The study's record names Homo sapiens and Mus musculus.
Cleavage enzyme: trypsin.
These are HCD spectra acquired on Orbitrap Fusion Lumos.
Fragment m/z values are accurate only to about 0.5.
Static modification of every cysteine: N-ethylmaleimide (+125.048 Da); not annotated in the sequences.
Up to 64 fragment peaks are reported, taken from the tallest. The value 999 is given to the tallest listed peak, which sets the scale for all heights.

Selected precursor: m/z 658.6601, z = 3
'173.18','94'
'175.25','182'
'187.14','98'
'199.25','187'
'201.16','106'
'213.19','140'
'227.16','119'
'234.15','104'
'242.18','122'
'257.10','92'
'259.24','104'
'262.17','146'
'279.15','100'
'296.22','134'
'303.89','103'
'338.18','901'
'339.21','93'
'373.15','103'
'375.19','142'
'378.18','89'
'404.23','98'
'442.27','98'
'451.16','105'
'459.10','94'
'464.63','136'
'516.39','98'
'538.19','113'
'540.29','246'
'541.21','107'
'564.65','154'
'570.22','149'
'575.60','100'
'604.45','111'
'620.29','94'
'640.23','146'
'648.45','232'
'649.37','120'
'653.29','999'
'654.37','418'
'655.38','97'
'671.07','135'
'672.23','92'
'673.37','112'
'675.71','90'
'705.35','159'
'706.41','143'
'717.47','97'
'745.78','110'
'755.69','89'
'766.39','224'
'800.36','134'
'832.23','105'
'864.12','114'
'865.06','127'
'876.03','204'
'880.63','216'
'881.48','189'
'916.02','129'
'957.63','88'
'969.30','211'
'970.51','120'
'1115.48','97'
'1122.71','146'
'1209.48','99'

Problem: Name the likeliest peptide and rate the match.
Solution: ISIQQFTEM(ox)NLLSDYR
Reliability: 99%

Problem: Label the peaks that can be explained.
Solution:
| m/z | ion |
|---|---|
| 173.18 | a2+ |
| 175.25 | y1+ |
| 201.16 | b2+ |
| 227.16 | y3++ |
| 296.22 | b3-H2O+ |
| 338.18 | y2+ |
| 442.27 | b4+ |
| 540.29 | y4+ |
| 541.21 | y4+ isotope |
| 570.22 | b5+ |
| 653.29 | y5+ |
| 654.37 | y5+ isotope |
| 717.47 | b6+ |
| 766.39 | y6+ |
| 800.36 | b7-H2O+ |
| 880.63 | y7+ |

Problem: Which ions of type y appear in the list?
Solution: y1, y2, y3, y4, y5, y6 and y7.

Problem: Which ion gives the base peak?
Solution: The peak at m/z 653.29 comes from y5+, that is, the last 5 residues (LSDYR), charge 1+.